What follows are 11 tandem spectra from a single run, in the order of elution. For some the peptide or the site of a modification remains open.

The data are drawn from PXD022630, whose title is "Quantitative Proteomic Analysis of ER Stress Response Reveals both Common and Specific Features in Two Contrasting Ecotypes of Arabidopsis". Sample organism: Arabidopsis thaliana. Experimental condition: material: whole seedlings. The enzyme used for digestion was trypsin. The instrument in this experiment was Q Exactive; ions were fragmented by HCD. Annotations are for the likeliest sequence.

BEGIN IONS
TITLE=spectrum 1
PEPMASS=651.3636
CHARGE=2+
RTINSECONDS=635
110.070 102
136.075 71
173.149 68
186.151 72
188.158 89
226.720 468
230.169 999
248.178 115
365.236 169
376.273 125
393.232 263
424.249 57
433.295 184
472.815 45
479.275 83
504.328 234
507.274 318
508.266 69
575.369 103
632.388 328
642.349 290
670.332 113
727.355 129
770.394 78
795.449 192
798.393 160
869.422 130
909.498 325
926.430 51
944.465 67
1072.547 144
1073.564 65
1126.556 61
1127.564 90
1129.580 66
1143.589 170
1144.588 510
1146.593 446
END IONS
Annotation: 376.273 = y1 +K[+229.1629], 433.295 = y2 +G, 504.328 = y3 +A, 575.369 = y4 +A, 632.388 = y5 +G, 795.449 = y6 +Y, 909.498 = y7 +N, 393.232 = b1 +[+229.1629]-Y, 507.274 = b2 +N, 670.332 = b3 +Y, 727.355 = b4 +G, 798.393 = b5 +A, 869.422 = b6 +A, 365.236 = a1, 479.275 = a2, 770.394 = a5, 642.349 = p-H2O++, 136.075 = Y immonium, 230.169 = intact tag
Sequence: [+229.1629]-YNYGAAGK[+229.1629]
Confidence: 99%
Calculated monoisotopic mass: 1300.7181 Da
Matched intensity: 61%
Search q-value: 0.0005
Order taken from the database: none

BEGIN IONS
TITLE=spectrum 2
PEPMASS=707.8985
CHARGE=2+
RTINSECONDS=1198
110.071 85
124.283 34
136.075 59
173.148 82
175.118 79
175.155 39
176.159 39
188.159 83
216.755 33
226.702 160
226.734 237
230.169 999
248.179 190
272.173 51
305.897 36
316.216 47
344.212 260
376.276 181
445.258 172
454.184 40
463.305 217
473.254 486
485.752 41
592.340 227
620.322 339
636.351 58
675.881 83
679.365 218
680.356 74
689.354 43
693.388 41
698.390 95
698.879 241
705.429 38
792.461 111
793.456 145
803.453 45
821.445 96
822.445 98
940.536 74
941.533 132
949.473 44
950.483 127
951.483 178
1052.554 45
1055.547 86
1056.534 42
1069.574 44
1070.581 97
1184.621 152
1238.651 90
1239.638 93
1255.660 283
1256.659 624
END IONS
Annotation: 376.276 = y1 +K[+229.1629], 463.305 = y2 +S, 592.340 = y3 +E, 705.429 = y4 +I, 792.461 = y5 +S, 344.212 = b1 +[+229.1629]-N, 473.254 = b2 +E, 620.322 = b3 +F, 949.473 = b6 +SIE, 316.216 = a1, 445.258 = a2, 230.169 = intact tag, 793.456 = y5 isotope, 950.483 = b6 isotope, 951.483 = b6 2nd isotope
Sequence: [+229.1629]-NEFSIESK[+229.1629] via the M+3 peak
Confidence: 50%
Lower-ranked matches: [+229.1629]-NEFSLESK[+229.1629] via the M+3 peak, 50%

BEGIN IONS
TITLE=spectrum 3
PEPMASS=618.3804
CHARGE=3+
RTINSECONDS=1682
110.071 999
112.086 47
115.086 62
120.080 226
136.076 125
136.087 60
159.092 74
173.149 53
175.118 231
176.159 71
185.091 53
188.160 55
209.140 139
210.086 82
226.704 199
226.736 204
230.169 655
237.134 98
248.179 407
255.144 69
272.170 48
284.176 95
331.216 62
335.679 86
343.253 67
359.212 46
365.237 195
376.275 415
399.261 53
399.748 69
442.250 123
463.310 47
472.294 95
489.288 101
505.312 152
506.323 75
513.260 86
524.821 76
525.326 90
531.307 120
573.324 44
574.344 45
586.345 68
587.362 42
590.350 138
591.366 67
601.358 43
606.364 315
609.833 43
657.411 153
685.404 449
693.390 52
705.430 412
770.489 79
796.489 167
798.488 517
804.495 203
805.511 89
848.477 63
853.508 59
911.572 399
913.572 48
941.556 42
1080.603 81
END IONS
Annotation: 376.275 = y1 +K[+229.1629], 505.312 = y2 +E, 606.364 = y3 +T, 705.430 = y4 +V, 804.495 = y5 +V, 941.556 = y6 +H, 331.216 = b1 +[+229.1629]-T, 489.288 = b3 +TG, 586.345 = b4 +P, 685.404 = b5 +V, 798.488 = b6 +L, 911.572 = b7 +I, 524.821 = b8++ +H, 574.344 = b9++ +V, 657.411 = a5, 770.489 = a6, 209.140 = HV-CO internal, 237.134 = HV internal, 110.071 = H immonium, 230.169 = intact tag, 506.323 = y2 isotope, 525.326 = b8++ isotope, 805.511 = y5 isotope
Sequence: [+229.1629]-TTGPVLIHVVTEK[+229.1629] via the M+1 peak
Confidence: 99%
Calculated monoisotopic mass: 1851.1235 Da
Matched intensity: 59%
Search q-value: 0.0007
Order taken from the database: T2-G3

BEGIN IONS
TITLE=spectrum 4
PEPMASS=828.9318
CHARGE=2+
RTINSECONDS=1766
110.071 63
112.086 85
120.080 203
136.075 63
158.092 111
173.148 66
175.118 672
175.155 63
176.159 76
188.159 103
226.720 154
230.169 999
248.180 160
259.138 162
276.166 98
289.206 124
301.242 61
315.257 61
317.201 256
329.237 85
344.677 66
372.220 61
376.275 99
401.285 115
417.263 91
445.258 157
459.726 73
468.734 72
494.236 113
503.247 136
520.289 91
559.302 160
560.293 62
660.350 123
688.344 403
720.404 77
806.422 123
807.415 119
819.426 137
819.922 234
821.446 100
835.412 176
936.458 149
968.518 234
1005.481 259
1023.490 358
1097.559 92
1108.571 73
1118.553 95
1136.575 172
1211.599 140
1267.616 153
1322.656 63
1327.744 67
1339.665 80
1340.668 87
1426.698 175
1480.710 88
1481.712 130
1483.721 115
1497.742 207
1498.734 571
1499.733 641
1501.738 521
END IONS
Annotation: 175.118 = y1 +R, 276.166 = y2 +T, 520.289 = y4 +ML, 720.404 = y6 +SI, 821.446 = y7 +T, 968.518 = y8 +F, 1097.559 = y9 +E, 1211.599 = y10 +N, 1339.665 = y11 +Q, 317.201 = b1 +[+229.1629]-S, 445.258 = b2 +Q, 559.302 = b3 +N, 688.344 = b4 +E, 835.412 = b5 +F, 936.458 = b6 +T, 1023.490 = b7 +S, 1136.575 = b8 +I, 1267.616 = b9 +M, 158.092 = y1-NH3, 259.138 = y2-NH3, 372.220 = y3-NH3, 1005.481 = b7-H2O, 1118.553 = b8-H2O, 289.206 = a1, 417.263 = a2, 660.350 = a4, 807.415 = a5, 1108.571 = a8, 819.426 = p-H2O++, 819.922 = p-NH3++, 112.086 = R-NH3 immonium, 120.080 = F immonium, 230.169 = intact tag, 1340.668 = y11 isotope
Sequence: [+229.1629]-SQNEFTSIMLTR via the M+1 peak
Confidence: 99%
Calculated monoisotopic mass: 1654.8551 Da
Matched intensity: 60%
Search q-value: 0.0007
Order taken from the database: none

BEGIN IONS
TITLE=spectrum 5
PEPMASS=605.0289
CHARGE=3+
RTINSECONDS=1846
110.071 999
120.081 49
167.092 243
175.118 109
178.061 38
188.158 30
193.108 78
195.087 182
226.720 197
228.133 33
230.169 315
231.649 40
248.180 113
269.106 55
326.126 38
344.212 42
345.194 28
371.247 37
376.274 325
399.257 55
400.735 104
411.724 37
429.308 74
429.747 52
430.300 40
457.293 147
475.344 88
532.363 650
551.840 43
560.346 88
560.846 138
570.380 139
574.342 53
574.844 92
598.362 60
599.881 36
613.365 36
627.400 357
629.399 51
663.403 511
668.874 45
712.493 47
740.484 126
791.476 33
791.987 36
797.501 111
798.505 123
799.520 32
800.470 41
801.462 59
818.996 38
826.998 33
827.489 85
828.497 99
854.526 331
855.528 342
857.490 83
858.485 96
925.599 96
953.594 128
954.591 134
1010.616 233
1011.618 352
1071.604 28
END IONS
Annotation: 376.274 = y1 +K[+229.1629], 475.344 = y2 +V, 532.363 = y3 +G, 663.403 = y4 +M, 400.735 = y5++ +H, 857.490 = y6 +G, 344.212 = b2 +[+229.1629]-GG, 457.293 = b3 +I, 570.380 = b4 +L, 627.400 = b5 +G, 740.484 = b6 +L, 797.501 = b7 +G, 854.526 = b8 +G, 953.594 = b9 +V, 1010.616 = b10 +G, 574.342 = b11++ +H, 712.493 = a6, 925.599 = a9, 167.092 = GH-CO internal, 195.087 = GH internal, 228.133 = GLG internal, 269.106 = HM internal, 326.126 = GHM internal, 110.071 = H immonium, 230.169 = intact tag, 574.844 = b11++ isotope, 798.505 = b7 isotope, 799.520 = b7 2nd isotope, 855.528 = b8 isotope, 858.485 = y6 isotope, 954.591 = b9 isotope, 1011.618 = b10 isotope
Sequence: [+229.1629]-GGILGLGGVGHMGVK[+229.1629] via the M+3 peak
Confidence: 99%
Calculated monoisotopic mass: 1809.0701 Da
Matched intensity: 77%
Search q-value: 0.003
Order taken from the database: G1-G2

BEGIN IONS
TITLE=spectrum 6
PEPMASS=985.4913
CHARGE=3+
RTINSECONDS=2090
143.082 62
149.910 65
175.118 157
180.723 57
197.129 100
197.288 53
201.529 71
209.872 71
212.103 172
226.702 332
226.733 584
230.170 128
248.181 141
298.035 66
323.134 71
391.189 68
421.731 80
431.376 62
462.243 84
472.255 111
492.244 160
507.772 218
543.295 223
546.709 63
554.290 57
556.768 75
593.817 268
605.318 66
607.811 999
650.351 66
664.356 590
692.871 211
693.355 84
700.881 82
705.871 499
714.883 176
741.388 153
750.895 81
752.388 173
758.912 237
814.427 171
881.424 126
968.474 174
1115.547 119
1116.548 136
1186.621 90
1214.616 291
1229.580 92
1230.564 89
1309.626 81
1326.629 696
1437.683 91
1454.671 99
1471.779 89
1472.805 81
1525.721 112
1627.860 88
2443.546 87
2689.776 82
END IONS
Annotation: 175.118 = y1 +R, 391.189 = y3 +SE, 492.244 = y4 +T, 605.318 = y5 +I, 752.388 = y6 +F, 881.424 = y7 +E, 968.474 = y8 +S, 1115.547 = y9 +F, 1229.580 = y10 +N, 1326.629 = y11 +P, 1454.671 = y12 +Q, 1525.721 = y13 +A, 421.731 = b5++, 472.255 = b6++ +T, 507.772 = b7++ +A, 543.295 = b8++ +A, 1214.616 = b9 +E, 607.811 = b9++, 664.356 = b10++ +L, 714.883 = b11++ +T, 1627.860 = b13 +AQ, 814.427 = b13++, 1309.626 = y11-NH3, 1437.683 = y12-NH3, 705.871 = b11-H2O++, 741.388 = b12-H2O++, 1186.621 = a9, 143.082 = AA internal, 212.103 = PN internal, 230.170 = intact tag, 1116.548 = y9 isotope, 1230.564 = y10 isotope
Sequence: [+229.1629]-RTPEETAAELTAQPNFSEFITSER via the M+1 peak
Confidence: 99%
Calculated monoisotopic mass: 2952.4668 Da
Matched intensity: 66%
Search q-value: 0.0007
Order taken from the database: R1-E5, S22-E23

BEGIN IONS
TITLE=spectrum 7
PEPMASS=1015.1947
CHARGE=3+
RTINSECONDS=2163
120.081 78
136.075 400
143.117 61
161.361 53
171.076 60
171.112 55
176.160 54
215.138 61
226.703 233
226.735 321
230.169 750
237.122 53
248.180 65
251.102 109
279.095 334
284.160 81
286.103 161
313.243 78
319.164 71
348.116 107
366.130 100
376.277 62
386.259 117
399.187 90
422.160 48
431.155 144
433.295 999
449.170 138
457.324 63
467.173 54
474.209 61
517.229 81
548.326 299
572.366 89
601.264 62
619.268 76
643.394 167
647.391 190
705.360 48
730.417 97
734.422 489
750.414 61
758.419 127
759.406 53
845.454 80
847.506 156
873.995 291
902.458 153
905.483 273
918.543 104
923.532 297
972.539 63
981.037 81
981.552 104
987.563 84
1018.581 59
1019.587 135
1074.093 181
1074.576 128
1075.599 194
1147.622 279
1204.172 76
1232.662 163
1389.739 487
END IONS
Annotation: 376.277 = y1 +K[+229.1629], 433.295 = y2 +G, 548.326 = y3 +D, 647.391 = y4 +V, 734.422 = y5 +S, 847.506 = y6 +I, 918.543 = y7 +A, 1019.587 = y8 +T, 1389.739 = y12, 873.995 = y13++ +K[+229.1629], 923.532 = y14++ +V, 981.037 = y15++ +D, 1074.093 = y17++ +DA, 1147.622 = y18++ +F, 1204.172 = y19++ +I, 1232.662 = y20++ +G, 279.095 = b2 +YD, 366.130 = b3 +S, 467.173 = b4 +T, 972.539 = y15-NH3++, 348.116 = b3-H2O, 449.170 = b4-H2O, 619.268 = b6-H2O, 251.102 = a2, 143.117 = LG-CO internal, 171.112 = LG internal, 215.138 = TL internal, 572.366 = DVK[+229.1629] internal, 643.394 = ADVK[+229.1629] internal, 120.081 = F immonium, 136.075 = Y immonium, 230.169 = intact tag, 981.552 = y15++ isotope
Sequence: YDSTLGIFDADVK[+229.1629]PSGETAISVDGK[+229.1629]
Confidence: 99%
Calculated monoisotopic mass: 3042.5803 Da
Matched intensity: 68%
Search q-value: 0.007
Order taken from the database: Y1-D2, D9-A10, P14-E17

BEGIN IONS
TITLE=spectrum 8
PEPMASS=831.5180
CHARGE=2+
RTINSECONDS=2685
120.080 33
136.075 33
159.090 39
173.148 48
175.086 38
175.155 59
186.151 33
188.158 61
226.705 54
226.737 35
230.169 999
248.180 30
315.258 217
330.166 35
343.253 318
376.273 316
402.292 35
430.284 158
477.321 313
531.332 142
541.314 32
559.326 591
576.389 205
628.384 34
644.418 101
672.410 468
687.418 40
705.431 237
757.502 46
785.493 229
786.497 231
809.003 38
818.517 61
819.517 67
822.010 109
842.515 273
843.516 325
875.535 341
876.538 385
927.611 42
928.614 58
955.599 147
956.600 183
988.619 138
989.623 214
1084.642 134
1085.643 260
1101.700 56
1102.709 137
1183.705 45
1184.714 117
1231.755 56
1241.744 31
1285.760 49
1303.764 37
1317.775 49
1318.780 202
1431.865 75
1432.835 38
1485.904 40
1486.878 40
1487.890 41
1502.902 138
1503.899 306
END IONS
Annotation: 376.273 = y1 +K[+229.1629], 477.321 = y2 +T, 576.389 = y3 +V, 705.431 = y4 +E, 818.517 = y5 +I, 875.535 = y6 +G, 988.619 = y7 +L, 1101.700 = y8 +L, 1317.775 = y10 +SE, 343.253 = b1 +[+229.1629]-L, 430.284 = b2 +S, 559.326 = b3 +E, 672.410 = b4 +L, 785.493 = b5 +L, 842.515 = b6 +G, 955.599 = b7 +I, 1084.642 = b8 +E, 1183.705 = b9 +V, 687.418 = y4-H2O, 541.314 = b3-H2O, 315.258 = a1, 402.292 = a2, 531.332 = a3, 644.418 = a4, 757.502 = a5, 927.611 = a7, 330.166 = SEL internal, 230.169 = intact tag, 786.497 = b5 isotope, 819.517 = y5 isotope, 843.516 = b6 isotope, 876.538 = y6 isotope, 928.614 = a7 isotope, 956.600 = b7 isotope, 989.623 = y7 isotope, 1085.643 = b8 isotope, 1102.709 = y8 isotope, 1184.714 = b9 isotope, 1318.780 = y10 isotope
Sequence: [+229.1629]-LSELLGIEVTK[+229.1629] via the M+2 peak
Confidence: 99%
Calculated monoisotopic mass: 1659.0224 Da
Matched intensity: 84%
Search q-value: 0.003
Protein's organism: Arabidopsis thaliana
Order taken from the database: none

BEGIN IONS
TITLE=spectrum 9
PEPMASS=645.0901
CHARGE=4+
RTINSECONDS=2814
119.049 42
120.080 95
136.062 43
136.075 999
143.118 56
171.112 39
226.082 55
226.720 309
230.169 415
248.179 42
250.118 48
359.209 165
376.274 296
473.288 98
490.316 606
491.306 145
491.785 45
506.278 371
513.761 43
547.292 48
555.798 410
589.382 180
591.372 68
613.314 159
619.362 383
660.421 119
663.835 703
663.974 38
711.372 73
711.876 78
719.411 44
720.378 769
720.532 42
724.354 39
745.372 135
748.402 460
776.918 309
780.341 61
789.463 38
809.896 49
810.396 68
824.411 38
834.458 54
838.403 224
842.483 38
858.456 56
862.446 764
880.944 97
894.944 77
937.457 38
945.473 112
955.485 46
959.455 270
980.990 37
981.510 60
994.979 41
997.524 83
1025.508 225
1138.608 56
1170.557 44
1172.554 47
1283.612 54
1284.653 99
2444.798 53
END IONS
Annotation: 376.274 = y1 +K[+229.1629], 490.316 = y2 +N, 589.382 = y3 +V, 660.421 = y4 +A, 789.463 = y5 +E, 555.798 = y8++ +E[+21.9819]GL, 613.314 = y9++ +D, 663.835 = y10++ +T, 720.378 = y11++ +L, 776.918 = y12++ +L, 858.456 = y13++ +Y, 359.209 = b1 +[+229.1629]-E, 506.278 = b2 +F, 619.362 = b3 +L, 748.402 = b4 +E, 862.446 = b5 +N, 1025.508 = b6 +Y, 473.288 = y2-NH3, 711.372 = y11-H2O++, 591.372 = a3, 834.458 = a5, 997.524 = a6, 143.118 = GL-CO internal, 171.112 = GL internal, 120.080 = F immonium, 136.075 = Y immonium, 230.169 = intact tag, 711.876 = y11-H2O++ isotope
Sequence: [+229.1629]-EFLENYLLTDEGLEAVNK[+229.1629] plus a sodium ion in place of a proton (+21.982 Da), site not determined
Confidence: 90%
Protein's organism: Escherichia coli

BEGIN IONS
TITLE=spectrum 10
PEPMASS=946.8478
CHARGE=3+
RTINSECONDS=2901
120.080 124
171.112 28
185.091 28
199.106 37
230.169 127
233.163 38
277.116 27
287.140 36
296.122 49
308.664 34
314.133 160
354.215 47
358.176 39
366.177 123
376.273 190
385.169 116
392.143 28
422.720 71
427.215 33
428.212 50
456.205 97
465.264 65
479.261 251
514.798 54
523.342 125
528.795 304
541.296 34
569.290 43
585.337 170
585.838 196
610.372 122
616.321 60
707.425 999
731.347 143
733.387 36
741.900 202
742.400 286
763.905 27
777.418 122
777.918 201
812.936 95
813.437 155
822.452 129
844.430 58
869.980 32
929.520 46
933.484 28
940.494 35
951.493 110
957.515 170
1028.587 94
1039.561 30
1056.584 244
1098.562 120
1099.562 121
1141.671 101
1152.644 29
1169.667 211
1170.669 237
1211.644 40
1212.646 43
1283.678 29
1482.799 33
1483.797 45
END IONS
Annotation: 376.273 = y1 +K[+229.1629], 523.342 = y2 +F, 610.372 = y3 +S, 707.425 = y4 +P, 354.215 = y4++, 822.452 = y5 +D, 951.493 = y6 +E, 1098.562 = y7 +F, 1211.644 = y8 +L, 616.321 = b3 +[+229.1629]-RDD, 308.664 = b3++, 731.347 = b4 +D, 366.177 = b4++, 844.430 = b5 +L, 422.720 = b5++, 957.515 = b6 +L, 479.261 = b6++, 1056.584 = b7 +V, 528.795 = b7++, 1169.667 = b8 +L, 585.337 = b8++, 1482.799 = b11 +PTD, 741.900 = b11++, 777.418 = b12++ +A, 812.936 = b13++ +A, 933.484 = y6-H2O, 940.494 = b6-NH3, 1039.561 = b7-NH3, 1152.644 = b8-NH3, 733.387 = b11-NH3++, 929.520 = a6, 1028.587 = a7, 1141.671 = a8, 171.112 = PT-CO internal, 185.091 = PS internal, 199.106 = PT internal, 277.116 = FE internal, 296.122 = PTD-H2O internal, 314.133 = PTD internal, 385.169 = PTDA internal, 392.143 = FED internal, 427.215 = LPTD internal, 456.205 = PTDAA internal, 569.290 = PTDAAL internal, 120.080 = F immonium, 230.169 = intact tag, 585.838 = b8++ isotope, 742.400 = b11++ isotope, 777.918 = b12++ isotope, 813.437 = b13++ isotope, 1099.562 = y7 isotope, 1170.669 = b8 isotope, 1212.646 = y8 isotope, 1483.797 = b11 isotope
Sequence: [+229.1629]-RDDDLLVLPTDAALFEDPSFK[+229.1629] via the M+3 peak
Confidence: 99%
Calculated monoisotopic mass: 2834.5108 Da
Matched intensity: 94%
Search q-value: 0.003
Order taken from the database: R1-D3, P9-D11

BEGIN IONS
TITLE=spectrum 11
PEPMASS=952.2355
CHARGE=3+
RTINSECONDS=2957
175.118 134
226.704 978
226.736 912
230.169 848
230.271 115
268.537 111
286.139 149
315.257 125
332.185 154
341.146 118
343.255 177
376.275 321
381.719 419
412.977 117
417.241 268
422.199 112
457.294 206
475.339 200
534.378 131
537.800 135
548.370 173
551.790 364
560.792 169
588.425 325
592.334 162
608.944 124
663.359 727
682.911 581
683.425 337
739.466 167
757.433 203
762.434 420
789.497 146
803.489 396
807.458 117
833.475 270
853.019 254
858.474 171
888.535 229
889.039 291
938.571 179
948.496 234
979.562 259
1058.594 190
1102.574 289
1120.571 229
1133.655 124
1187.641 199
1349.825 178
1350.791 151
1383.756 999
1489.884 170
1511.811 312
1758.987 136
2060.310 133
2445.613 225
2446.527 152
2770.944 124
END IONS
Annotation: 376.275 = y1 +K[+229.1629], 475.339 = y2 +V, 588.425 = y3 +I, 979.562 = y6 +FED, 1489.884 = y11, 1758.987 = y14 +PGD, 1058.594 = y15++ +K[+229.1629], 343.255 = b1 +[+229.1629]-L, 457.294 = b2 +N, 548.370 = b6++, 682.911 = b9++ +PGD, 739.466 = b10++ +I, 803.489 = b11++ +Q, 853.019 = b12++ +V, 888.535 = b13++ +A, 1133.655 = b17++, 315.257 = a1, 286.139 = GDI internal, 230.169 = intact tag, 683.425 = b9++ isotope, 889.039 = b13++ isotope
Sequence: [+229.1629]-LNPALK[+229.1629]PGDIQVAVFEDIVK[+229.1629] via the M+1 peak
Confidence: 99%
Calculated monoisotopic mass: 2852.6984 Da
Matched intensity: 36%
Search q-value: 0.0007
Protein's organism: Arabidopsis thaliana
Order taken from the database: P3-L5, P7-D9, F15-D17